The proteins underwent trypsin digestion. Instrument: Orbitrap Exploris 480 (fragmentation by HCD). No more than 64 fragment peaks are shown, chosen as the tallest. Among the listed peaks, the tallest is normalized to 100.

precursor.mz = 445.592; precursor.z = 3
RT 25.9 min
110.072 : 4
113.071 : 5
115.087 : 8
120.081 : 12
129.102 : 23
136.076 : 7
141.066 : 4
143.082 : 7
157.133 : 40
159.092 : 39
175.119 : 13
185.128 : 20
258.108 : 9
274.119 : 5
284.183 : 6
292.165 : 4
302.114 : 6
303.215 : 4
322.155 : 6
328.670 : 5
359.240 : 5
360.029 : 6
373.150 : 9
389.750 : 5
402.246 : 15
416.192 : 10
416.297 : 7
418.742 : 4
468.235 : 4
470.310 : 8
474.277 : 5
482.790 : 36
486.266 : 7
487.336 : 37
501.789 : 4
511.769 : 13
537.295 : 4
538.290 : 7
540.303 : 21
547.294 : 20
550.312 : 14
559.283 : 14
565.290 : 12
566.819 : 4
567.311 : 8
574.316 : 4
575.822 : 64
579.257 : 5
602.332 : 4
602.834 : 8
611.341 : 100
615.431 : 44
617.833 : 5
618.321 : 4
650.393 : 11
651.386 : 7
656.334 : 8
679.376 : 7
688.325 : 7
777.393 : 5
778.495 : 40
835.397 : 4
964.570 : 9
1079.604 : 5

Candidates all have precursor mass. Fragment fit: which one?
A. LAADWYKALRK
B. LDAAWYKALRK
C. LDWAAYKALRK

Option A. The number of matched b and y ions is 13 for A, 9 for B and 7 for C.

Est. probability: 99%
Ion assignments: 115.087 = int AA-CO | 129.102 = y1-H2O | 136.076 = imm. Y | 143.082 = int AA | 157.133 = a2 | 159.092 = imm. W | 185.128 = b2 | 258.108 = int AAD | 274.119 = int DW-CO | 292.165 = int YK | 302.114 = int DW | 303.215 = y2 | 373.150 = int ADW | 389.750 = y6 2+ | 416.297 = y3 | 470.310 = y4-NH3 | 474.277 = y7-NH3 2+ | 482.790 = y7 2+ | 487.336 = y4 | 540.303 = y8 2+ | 566.819 = y9-H2O 2+ | 567.311 = y9-NH3 2+ | 575.822 = y9 2+ | 602.332 = y10-H2O 2+ | 611.341 = y10 2+ | 615.431 = y5 | 778.495 = y6 | 964.570 = y7 | 1079.604 = y8